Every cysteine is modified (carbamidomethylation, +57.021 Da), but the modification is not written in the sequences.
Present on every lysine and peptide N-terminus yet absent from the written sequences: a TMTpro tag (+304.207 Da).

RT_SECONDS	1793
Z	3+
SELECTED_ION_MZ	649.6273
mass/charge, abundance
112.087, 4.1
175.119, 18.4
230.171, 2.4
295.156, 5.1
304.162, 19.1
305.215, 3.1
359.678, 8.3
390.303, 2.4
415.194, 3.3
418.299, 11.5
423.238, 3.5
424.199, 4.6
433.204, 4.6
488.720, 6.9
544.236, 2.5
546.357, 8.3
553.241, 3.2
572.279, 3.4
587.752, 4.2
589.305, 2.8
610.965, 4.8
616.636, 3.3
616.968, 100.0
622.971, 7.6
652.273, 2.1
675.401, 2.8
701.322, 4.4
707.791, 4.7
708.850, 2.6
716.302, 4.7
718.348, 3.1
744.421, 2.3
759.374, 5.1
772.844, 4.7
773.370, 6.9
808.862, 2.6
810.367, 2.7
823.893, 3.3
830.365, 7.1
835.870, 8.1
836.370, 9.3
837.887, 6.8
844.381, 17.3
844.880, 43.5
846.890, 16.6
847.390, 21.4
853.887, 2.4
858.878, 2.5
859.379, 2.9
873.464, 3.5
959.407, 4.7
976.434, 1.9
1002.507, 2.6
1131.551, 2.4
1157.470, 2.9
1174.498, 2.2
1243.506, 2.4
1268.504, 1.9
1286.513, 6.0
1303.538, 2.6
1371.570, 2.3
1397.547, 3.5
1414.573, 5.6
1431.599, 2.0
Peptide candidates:
1) LQES(+79.97)EEEEREER (99%)
Chemical formula: C69[13C]7H125N20[15N]2O35P
Precursor mass error: +0.5 ppm
Matched intensity: 64%
Bond coverage: 11 of 11
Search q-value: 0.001
Taxon: Homo sapiens
Residues the ladder does not order: none
Peak identities:
* 112.09 = imm R-NH3
* 175.12 = y1
* 295.16 = y4 2+
* 304.16 = y2
* 305.22 = whole tag
* 359.68 = y5 2+
* 390.30 = a1
* 415.19 = y3-H2O
* 418.30 = b1
* 424.20 = y6 2+
* 433.20 = y3
* 488.72 = y7 2+
* 544.24 = y8-H2O 2+
* 546.36 = b2
* 553.24 = y8 2+
* 572.28 = y4-NH3
* 587.75 = y9-H3PO4 2+
* 589.31 = y4
* 616.97 = prec-H3PO4 3+
* 652.27 = y10-H3PO4 2+
* 675.40 = b3
* 701.32 = y5-NH3
* 708.85 = b9-H3PO4 2+
* 716.30 = y11-H3PO4 2+
* 718.35 = y5
* 744.42 = b4-H3PO4
* 773.37 = b10-H3PO4 2+
* 830.37 = y6-NH3
* 837.89 = b11-H3PO4 2+
* 847.39 = y6
* 873.46 = b5-H3PO4
* 959.41 = y7-NH3
* 976.43 = y7
* 1002.51 = b6-H3PO4
* 1131.55 = b7-H3PO4
* 1174.50 = y9-H3PO4
* 1303.54 = y10-H3PO4
* 1431.60 = y11-H3PO4

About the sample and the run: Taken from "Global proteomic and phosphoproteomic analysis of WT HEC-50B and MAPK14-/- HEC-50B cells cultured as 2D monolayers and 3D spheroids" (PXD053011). Organism of origin: Homo sapiens. Peptides were produced with trypsin as the protease. The peptide ions were fragmented by HCD; the mass spectrometer was Orbitrap Exploris 480.